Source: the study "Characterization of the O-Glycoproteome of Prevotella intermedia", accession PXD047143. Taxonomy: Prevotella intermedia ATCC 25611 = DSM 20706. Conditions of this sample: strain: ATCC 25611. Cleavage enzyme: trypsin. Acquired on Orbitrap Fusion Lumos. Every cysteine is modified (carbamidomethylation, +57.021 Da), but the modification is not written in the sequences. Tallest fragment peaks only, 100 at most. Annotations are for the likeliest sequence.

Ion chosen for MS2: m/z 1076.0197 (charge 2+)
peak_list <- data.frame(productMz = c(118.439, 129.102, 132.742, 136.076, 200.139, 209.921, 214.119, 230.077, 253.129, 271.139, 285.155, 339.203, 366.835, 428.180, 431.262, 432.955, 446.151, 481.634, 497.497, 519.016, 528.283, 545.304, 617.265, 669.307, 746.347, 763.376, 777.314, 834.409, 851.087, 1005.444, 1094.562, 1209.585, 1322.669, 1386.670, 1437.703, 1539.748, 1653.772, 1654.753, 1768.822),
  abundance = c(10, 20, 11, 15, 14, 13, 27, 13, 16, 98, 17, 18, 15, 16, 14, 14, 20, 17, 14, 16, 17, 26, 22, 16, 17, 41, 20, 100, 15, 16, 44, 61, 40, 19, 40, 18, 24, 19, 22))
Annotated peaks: 431.262 is y4; 545.304 is y5 +N; 763.376 is y6 +W(+31.99); 834.409 is y7 +A; 1094.562 is y9 +FI; 1209.585 is y10 +D; 1322.669 is y11 +I; 1437.703 is y12 +D; 1653.772 is y14 +DT; 214.119 is b2 +VN; 271.139 is b3 +G; 129.102 is y1-18; 200.139 is y2-18; 528.283 is y5-17; 746.347 is y6-17; 253.129 is b3-18; 230.077 is int. ND; 285.155 is int. NGL; 446.151 is int. NDTD
Best candidate: VNGLNDTDIDFIAW(+31.99)NNVAK (90%)
Molecular formula: C94H143N25O33 | Calculated mass: 2150.0280 Da | Intensity explained: 67% | Measured neutral mass: 2150.025 Da